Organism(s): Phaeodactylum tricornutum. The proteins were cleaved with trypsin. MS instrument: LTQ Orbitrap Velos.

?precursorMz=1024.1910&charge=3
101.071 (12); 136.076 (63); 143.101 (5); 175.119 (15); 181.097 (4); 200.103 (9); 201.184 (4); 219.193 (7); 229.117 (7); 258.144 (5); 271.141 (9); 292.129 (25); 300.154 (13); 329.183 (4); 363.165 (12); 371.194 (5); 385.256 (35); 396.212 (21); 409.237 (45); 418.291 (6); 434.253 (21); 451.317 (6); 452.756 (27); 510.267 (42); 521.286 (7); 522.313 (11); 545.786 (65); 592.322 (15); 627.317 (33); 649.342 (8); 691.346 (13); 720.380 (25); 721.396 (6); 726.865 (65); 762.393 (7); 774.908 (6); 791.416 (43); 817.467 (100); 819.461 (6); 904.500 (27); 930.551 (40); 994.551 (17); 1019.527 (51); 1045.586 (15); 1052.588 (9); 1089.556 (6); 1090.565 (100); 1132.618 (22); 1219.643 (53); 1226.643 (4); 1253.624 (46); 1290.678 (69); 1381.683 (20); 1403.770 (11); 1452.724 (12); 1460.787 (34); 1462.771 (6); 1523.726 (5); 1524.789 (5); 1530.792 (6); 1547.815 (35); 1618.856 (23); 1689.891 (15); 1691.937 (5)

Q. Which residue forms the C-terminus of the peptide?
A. R, that is, arginine.

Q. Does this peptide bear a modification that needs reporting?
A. Yes, specifically an iTRAQ 8-plex tag on the N-terminus.

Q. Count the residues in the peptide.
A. 28 amino acid residues.

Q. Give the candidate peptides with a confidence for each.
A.
#1 [iTRAQ8plex]-ESAGAALDAYQAASGIASSDLPPTHPIR: very high, 99%

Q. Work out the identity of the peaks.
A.
175.119,y1
385.256,y3
522.313,y4
817.467,y7
409.237,y7²⁺
930.551,y8
1045.586,y9
1132.618,y10
1219.643,y11
1290.678,y12
1403.770,y13
1460.787,y14
1547.815,y15
1618.856,y16
1689.891,y17
434.253,b1
521.286,b2
592.322,b3
649.342,b4
720.380,b5
791.416,b6
904.500,b7
1019.527,b8
1090.565,b9
1253.624,b10
1381.683,b11
1452.724,b12
1530.792,y15-NH3
200.103,QA internal
229.117,LD internal
258.144,SGI internal
271.141,QAA internal
292.129,YQ internal
300.154,ALD internal
329.183,ASGI internal
363.165,AYQ internal
371.194,AALD internal
101.071,imm(Q)
136.076,imm(Y)

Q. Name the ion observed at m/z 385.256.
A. The signal at m/z 385.256 corresponds to y3, namely the last 3 residues (PIR), charge 1+.

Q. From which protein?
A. 14-3-3 domain-containing protein (PTTT1_LOCUS22223, A0A8J9X2B9), residues 138 to 165.

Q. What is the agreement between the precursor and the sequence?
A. Computed m/z 1024.1964, giving -5.3 ppm error.